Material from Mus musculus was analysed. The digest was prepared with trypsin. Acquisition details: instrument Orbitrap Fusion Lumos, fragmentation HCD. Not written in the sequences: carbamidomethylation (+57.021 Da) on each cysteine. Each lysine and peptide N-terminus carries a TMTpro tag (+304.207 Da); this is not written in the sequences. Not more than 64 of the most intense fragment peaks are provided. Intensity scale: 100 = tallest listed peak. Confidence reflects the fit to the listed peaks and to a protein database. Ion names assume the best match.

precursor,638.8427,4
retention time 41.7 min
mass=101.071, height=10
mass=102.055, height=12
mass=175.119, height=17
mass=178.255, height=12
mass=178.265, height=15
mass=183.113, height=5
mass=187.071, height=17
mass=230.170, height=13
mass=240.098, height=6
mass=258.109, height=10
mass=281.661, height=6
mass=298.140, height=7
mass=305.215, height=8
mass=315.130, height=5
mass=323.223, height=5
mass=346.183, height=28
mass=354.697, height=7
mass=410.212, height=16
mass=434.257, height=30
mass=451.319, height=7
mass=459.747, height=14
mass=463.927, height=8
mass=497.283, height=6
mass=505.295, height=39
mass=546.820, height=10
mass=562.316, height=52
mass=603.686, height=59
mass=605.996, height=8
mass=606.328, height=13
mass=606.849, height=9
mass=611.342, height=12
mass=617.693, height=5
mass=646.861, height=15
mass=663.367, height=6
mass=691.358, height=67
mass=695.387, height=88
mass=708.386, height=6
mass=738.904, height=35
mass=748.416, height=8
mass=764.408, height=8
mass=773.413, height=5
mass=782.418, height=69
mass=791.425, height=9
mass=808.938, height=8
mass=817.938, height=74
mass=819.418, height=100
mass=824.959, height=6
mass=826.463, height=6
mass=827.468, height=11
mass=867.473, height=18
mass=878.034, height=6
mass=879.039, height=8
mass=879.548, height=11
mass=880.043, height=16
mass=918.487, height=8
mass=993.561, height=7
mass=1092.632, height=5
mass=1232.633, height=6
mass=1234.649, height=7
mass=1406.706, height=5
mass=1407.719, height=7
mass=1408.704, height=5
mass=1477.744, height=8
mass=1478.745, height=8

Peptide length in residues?
A total of 19 residues.

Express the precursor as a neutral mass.
By the relation M = (m/z − 1.00728) × 4, M is 2551.342 Da.

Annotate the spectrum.
101.071 (imm Q), 102.055 (imm E), 175.119 (y1), 187.071 (internal GE), 240.098 (internal EQ-H2O), 258.109 (internal EQ), 298.140 (internal PAE), 305.215 (intact tag), 315.130 (internal GEQ), 434.257 (b1), 463.927 (y10^3), 497.283 (y6^2), 505.295 (b2), 546.820 (y7^2), 562.316 (b3), 611.342 (y8^2), 646.861 (y9^2), 663.367 (a4), 691.358 (b4), 695.387 (y10^2), 738.904 (y11^2), 748.416 (internal EKAD), 773.413 (y12-H2O^2), 782.418 (y12^2), 791.425 (a5), 808.938 (y13-H2O^2), 817.938 (y13^2), 819.418 (b5), 867.473 (y14^2), 918.487 (b6), 993.561 (y6), 1092.632 (y7)

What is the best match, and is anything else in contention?
EAGEQVASSPAEVAEKADR
Chance of being right: 0.99
Runners-up: none in contention

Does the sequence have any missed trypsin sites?
The count is 1, after K16.